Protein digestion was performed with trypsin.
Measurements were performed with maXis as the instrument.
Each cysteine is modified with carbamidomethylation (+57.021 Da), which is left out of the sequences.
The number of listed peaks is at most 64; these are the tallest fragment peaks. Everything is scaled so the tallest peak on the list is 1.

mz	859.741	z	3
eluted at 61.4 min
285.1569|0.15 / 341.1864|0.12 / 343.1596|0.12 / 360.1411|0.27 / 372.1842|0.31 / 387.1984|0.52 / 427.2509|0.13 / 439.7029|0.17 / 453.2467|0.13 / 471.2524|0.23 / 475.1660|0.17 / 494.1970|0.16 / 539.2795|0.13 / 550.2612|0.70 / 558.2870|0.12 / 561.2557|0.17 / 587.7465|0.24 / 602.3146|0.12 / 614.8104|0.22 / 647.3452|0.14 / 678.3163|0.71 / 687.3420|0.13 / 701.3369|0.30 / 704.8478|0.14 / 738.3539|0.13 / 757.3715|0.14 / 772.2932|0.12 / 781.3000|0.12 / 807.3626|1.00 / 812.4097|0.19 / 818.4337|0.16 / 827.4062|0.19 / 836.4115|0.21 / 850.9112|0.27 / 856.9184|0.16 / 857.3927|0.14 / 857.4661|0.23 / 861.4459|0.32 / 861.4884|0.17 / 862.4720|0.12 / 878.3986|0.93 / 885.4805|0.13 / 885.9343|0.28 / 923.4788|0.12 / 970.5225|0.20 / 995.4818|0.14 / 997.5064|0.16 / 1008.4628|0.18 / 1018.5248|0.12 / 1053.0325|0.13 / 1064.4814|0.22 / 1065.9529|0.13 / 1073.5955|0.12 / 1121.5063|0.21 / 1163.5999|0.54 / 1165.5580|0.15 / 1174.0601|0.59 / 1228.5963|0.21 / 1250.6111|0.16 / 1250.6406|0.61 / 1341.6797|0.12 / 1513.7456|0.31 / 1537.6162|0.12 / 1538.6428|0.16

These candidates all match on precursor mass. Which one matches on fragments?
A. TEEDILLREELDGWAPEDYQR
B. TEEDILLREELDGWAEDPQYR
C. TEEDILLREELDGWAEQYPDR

Best fit: C

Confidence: near certain, 99%
Fragment assignments:
- y6+, 807.3626
- y7+, 878.3986
- y5+, 678.3163
- y4+, 550.2612
- y19++, 1174.0601
- y3+, 387.1984
- b13+, 1513.7456
- b6+, 701.3369
- b15++, 885.9343
- b3+, 360.1411
- b10++, 614.8104
- y8+, 1064.4814
- y9+, 1121.5063
- b10+, 1228.5963
- b8+, 970.5225
- y9++, 561.2557
- b4+, 475.1660
- y7++, 439.7029
- y19-NH3++, 1165.5580
- y16++, 995.4818
- b13++, 757.3715
- b11+, 1341.6797